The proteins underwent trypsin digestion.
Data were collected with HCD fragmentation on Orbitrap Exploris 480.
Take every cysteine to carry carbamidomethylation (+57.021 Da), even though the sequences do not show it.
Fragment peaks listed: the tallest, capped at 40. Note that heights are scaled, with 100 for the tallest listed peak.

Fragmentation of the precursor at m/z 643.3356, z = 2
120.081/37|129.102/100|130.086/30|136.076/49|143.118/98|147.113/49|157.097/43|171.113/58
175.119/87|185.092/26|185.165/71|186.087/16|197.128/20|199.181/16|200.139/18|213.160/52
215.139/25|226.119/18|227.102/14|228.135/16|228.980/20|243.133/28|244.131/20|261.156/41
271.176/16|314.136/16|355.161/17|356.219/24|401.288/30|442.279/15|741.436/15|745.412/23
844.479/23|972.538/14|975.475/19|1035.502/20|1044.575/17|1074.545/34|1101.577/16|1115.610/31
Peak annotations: y1-H2O+ at 129.102, y1+ at 147.113, a2+ at 157.097, y2+ at 261.156, y1-NH3+ at 130.086, b2+ at 185.092, internal-ELL at 356.219, y7+ at 844.479, y6+ at 745.412, y2-NH3+ at 244.131, internal-PEQ at 355.161, b3+ at 314.136, y9+ at 1101.577, y8+ at 972.538
Interpretation: SPEQVEELLNK, secure
Modified residues: none | Monoisotopic mass: 1284.6561 Da | Matched intensity: 34% | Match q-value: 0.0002 | Observed mass: 1284.657 Da | Residues whose order the peaks leave open: S1-P2, E6-L9